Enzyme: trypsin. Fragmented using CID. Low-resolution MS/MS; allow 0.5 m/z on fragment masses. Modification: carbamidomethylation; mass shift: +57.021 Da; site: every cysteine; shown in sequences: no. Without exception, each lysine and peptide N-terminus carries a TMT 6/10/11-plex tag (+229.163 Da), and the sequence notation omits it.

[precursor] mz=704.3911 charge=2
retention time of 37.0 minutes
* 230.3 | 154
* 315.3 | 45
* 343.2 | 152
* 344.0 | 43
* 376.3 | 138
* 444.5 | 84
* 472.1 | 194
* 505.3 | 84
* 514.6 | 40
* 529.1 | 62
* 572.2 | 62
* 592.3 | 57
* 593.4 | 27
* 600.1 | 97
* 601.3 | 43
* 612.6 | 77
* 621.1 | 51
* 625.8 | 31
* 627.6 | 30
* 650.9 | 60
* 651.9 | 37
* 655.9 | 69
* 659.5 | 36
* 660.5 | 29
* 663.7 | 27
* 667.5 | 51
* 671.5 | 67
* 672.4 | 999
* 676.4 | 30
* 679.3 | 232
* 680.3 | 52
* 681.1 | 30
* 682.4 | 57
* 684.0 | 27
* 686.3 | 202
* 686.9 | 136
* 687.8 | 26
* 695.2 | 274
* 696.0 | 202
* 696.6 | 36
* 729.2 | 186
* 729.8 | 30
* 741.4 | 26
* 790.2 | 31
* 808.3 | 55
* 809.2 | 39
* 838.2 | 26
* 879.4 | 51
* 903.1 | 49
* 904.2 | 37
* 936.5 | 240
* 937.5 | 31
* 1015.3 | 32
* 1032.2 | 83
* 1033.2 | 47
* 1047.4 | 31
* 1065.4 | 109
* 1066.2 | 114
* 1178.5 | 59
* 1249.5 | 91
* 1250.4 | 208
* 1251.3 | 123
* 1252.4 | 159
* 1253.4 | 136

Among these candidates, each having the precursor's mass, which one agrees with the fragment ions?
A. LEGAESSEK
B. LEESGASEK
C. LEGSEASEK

LEGAESSEK, listed as A. A count of matched b and y ions gives 15 for A, 11 for B and 12 for C.

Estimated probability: 0.99
Ion assignments: 376.3 [y1] | 505.3 [y2] | 592.3 [y3] | 679.3 [y4] | 808.3 [y5] | 879.4 [y6] | 936.5 [y7] | 1065.4 [y8] | 343.2 [b1] | 472.1 [b2] | 529.1 [b3] | 600.1 [b4] | 729.2 [b5] | 1032.2 [b8] | 790.2 [y5-H2O] | 1047.4 [y8-H2O] | 315.3 [a1] | 695.2 [prec-H2O^2] | 593.4 [y3 iso1] | 601.3 [b4 iso1] | 680.3 [y4 iso1] | 937.5 [y7 iso1] | 1033.2 [b8 iso1]